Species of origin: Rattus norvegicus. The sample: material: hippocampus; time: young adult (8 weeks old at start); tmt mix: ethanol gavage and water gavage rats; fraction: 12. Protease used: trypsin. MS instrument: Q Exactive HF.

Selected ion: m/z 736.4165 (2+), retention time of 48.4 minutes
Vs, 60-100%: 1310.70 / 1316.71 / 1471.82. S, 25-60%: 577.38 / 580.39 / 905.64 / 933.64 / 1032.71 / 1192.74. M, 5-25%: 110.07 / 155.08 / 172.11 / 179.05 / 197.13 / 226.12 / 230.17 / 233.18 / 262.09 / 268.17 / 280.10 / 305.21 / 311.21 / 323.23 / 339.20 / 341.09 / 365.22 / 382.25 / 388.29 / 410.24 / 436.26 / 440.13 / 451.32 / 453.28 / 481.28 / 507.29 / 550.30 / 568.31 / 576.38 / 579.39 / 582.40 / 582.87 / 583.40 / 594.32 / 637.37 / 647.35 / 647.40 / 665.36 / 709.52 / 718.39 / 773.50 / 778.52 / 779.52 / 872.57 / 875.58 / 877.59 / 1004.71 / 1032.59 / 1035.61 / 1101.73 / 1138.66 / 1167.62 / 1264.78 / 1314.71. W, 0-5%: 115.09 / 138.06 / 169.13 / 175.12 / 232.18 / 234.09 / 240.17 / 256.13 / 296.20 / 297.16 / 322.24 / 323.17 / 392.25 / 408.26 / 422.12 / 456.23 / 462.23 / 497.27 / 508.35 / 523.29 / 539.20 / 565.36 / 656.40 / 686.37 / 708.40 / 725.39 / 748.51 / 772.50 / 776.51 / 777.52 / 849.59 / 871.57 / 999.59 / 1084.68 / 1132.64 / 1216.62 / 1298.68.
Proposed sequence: (+304.21)-K(+304.21)PVVC(+57.02)TC(+57.02) (confidence 80%)
Explained peaks: y1 179.05, y2-H2O 262.09, y2 280.10, internal PVV 296.20, intact tag 305.21, y3-H2O 422.12, y3 440.13, internal PVVC(+57.02) 456.23, y4 539.20, b6++ 647.40, a1 709.52, a3 905.64, b3 933.64, a4 1004.71, b4 1032.71, b5 1192.74, parent 1471.82